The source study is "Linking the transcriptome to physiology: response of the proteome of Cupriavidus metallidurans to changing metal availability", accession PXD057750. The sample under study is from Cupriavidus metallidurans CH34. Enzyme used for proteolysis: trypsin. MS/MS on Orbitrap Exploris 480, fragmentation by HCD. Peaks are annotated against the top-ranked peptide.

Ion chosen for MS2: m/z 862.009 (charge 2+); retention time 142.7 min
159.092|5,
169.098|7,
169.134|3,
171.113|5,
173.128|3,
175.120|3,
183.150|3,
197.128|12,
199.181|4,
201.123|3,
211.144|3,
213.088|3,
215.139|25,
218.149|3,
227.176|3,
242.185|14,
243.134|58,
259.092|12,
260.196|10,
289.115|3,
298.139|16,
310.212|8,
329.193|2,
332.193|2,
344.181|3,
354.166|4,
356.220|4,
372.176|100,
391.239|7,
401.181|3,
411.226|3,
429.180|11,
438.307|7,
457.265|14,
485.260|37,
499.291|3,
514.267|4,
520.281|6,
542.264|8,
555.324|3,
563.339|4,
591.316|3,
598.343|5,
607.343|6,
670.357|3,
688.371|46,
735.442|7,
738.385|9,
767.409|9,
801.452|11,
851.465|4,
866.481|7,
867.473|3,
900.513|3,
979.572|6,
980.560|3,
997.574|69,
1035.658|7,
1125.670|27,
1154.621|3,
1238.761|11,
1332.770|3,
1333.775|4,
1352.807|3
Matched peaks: {"260.196": "y2 +LK", "391.239": "y3 +M", "520.281": "y4 +E", "591.316": "y5 +A", "688.371": "y6 +P", "801.452": "y7 +L", "900.513": "y8 +V", "997.574": "y9 +P", "499.291": "y9^2", "1125.670": "y10 +K", "563.339": "y10^2", "1238.761": "y11 +I", "243.134": "b2 +IE", "372.176": "b3 +E", "485.260": "b4 +I", "598.343": "b5 +I", "1332.770": "b12", "242.185": "y2-H2O", "670.357": "y6-H2O", "979.572": "y9-H2O", "980.560": "y9-NH3", "354.166": "b3-H2O", "215.139": "a2", "344.181": "a3", "457.265": "a4", "169.098": "int PA", "169.134": "int PV-CO", "183.150": "int LP-CO", "197.128": "int PV", "199.181": "int II-CO", "211.144": "int LP", "227.176": "int II", "259.092": "int EE", "298.139": "int PAE", "310.212": "int PVL", "356.220": "int EII", "411.226": "int LPAE", "429.180": "int PAEM", "438.307": "int IKPV", "542.264": "int PAEML", "607.343": "int PVLPAE", "1333.775": "b12 13C"}
Proposed sequence: IEEIIKPVLPAEMLK
Chance of being right: 0.99
Mods: none
Theoretical neutral mass: 1722.0001 Da
Explained intensity: 86%
Cleavages seen: 12 of 14
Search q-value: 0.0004
From protein: S-adenosylmethionine synthase (metK, Q1LS34)
Location: 207-221
Organism: Cupriavidus metallidurans
Cleavage: one end was not made by the enzyme